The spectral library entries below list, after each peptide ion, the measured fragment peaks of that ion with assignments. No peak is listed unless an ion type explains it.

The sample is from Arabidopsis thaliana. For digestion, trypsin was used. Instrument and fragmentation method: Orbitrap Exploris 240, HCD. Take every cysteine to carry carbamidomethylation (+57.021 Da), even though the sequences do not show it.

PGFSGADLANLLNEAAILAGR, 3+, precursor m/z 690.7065
120.081	100	Imm-F
175.119	16	y1
232.141	10	y2
244.095	7	int GAD
303.179	17	y3
416.263	14	y4
517.234	7	b6
529.348	8	y5
600.382	13	y6
671.422	11	y7
800.461	7	y8
816.389	6	b9
914.507	23	y9
930.435	14	b10
1043.507	5	b11
Chance of being right: 99%